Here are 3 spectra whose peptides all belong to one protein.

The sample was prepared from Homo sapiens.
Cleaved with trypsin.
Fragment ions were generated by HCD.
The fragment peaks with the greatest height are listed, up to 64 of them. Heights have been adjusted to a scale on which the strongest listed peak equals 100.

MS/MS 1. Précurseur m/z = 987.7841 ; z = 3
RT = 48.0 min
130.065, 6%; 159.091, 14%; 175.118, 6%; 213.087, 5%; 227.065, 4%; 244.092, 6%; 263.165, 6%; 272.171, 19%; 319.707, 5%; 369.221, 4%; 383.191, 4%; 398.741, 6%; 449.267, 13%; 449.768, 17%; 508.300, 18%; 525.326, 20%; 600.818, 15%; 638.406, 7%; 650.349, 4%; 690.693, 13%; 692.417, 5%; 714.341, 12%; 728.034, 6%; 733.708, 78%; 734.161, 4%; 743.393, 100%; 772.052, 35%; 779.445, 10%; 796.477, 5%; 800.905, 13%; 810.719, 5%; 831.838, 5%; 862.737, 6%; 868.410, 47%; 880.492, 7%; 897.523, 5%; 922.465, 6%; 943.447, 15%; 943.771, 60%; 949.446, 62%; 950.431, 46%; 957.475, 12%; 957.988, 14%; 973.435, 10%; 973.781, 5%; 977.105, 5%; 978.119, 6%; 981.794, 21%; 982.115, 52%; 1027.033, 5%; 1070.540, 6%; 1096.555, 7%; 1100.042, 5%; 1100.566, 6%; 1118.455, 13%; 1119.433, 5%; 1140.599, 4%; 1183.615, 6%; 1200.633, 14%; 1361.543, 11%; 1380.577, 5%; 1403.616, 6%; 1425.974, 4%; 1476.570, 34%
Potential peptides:
- DQDSSDDERALEDWVSSETSALPRPR: 99%
What each peak is:
743.39,y13 2+
949.45,y25 3+
982.12,parent-NH3 3+
868.41,y23 3+
1476.57,b13
525.33,y4
272.17,y2
508.30,y4-NH3
600.82,y11 2+
1200.63,y11
159.09,Imm-W
449.27,y8 2+
800.91,y14 2+
957.48,y17 2+
1361.54,b12
779.45,y7-NH3
880.49,y8-NH3
638.41,y5
1183.62,y11-NH3
263.17,y4 2+
244.09,b2
175.12,y1
398.74,y7 2+
897.52,y8
796.48,y7
692.42,y6-NH3
319.71,y5 2+
1027.03,y18-NH3 2+
831.84,b14 2+
650.35,y12 2+
227.07,b2-NH3

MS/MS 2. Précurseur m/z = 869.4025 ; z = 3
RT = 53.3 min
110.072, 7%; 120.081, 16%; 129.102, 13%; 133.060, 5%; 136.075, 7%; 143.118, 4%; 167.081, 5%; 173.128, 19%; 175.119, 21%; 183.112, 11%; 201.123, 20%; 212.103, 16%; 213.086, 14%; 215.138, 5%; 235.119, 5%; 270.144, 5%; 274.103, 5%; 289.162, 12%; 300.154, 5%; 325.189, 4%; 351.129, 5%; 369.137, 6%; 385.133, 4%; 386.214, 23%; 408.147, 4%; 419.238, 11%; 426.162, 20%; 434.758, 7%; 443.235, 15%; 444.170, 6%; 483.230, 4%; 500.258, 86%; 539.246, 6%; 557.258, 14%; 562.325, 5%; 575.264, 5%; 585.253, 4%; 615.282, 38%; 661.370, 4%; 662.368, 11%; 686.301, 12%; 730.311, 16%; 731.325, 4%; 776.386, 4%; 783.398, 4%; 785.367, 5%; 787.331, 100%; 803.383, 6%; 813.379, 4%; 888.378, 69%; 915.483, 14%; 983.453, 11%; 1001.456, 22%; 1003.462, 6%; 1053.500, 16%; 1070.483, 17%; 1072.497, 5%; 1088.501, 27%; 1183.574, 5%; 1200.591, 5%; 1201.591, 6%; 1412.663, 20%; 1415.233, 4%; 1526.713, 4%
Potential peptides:
- ETSSGIEVEASDLSLSLTGDDGGPNR: 99%
What each peak is:
787.33,y8
500.26,y5
888.38,y9
615.28,y6
1088.50,y11
386.21,y3
1001.46,y10
175.12,y1
201.12,int. LS
173.13,int. LS-CO
1070.48,y11-H2O
730.31,y7
212.10,int. PN
443.24,y4
557.26,b6-H2O
213.09,b2-H2O
686.30,b7-H2O
289.16,y2
983.45,y10-H2O
183.11,int. LS-H2O
1003.46,b10
444.17,b5-H2O
803.38,b8
1201.59,y12
575.26,b6
785.37,b8-H2O
1183.57,y12-H2O
215.14,int. LT
274.10,int. ASD
300.15,int. GIE
483.23,y5-NH3

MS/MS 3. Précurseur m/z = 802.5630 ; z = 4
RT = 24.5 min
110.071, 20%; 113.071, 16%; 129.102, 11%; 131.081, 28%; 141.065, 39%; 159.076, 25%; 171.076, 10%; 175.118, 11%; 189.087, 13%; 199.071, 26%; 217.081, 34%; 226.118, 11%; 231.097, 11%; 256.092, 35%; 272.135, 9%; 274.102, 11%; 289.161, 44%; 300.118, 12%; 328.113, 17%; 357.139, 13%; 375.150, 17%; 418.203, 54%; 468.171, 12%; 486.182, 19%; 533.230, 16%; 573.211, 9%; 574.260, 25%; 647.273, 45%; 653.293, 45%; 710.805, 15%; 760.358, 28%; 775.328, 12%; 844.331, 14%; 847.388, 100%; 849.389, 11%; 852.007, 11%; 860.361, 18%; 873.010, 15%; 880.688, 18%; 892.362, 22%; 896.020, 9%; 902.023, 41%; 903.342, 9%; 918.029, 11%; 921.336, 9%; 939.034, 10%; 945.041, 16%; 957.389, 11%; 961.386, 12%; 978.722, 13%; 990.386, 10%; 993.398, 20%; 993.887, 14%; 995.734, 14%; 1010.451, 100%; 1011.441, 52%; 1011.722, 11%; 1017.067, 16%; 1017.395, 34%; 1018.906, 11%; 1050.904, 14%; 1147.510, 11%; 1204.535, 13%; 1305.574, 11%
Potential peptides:
- GTDTESSGEDKDSDSM[+15.9949]EDTGHYSINDENR: 99%
What each peak is:
847.39,y7
1010.45,y8
418.20,y3
647.27,y5
653.29,y11 2+
289.16,y2
902.02,y24 3+
141.07,b2-H2O
256.09,b3-H2O
1017.40,y27 3+ isotope
217.08,int. TD
760.36,y6
131.08,a2
199.07,int. TD-H2O
574.26,y9 2+
159.08,b2
892.36,y15 2+
993.40,y17 2+
110.07,Imm-H
486.18,b5-H2O
860.36,y15-CH4SO 2+
375.15,b4
945.04,y25 3+
1017.07,y27 3+
533.23,y4
873.01,y23 3+
710.81,y12 2+
1050.90,y18 2+
978.72,y26 3+
357.14,b4-H2O
189.09,int. TD-CO
1204.54,y10
961.39,y17-CH4SO 2+
775.33,y13 2+
1305.57,y11
1011.72,b28 3+
1147.51,y9
1018.91,y18-CH4SO 2+
231.10,int. TE
274.10,b3
175.12,y1
272.14,y2-NH3
573.21,b6-H2O

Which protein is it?
DDB1- and CUL4-associated factor 8 (DCAF8, Q5TAQ9).

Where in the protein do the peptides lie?
ETSSGIEVEASDLSLSLTGDDGGPNR (34-59), GTDTESSGEDKDSDSMEDTGHYSINDENR (66-94), DQDSSDDERALEDWVSSETSALPRPR (126-151).

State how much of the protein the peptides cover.
They account for 81 of the protein's 597 residues (14%).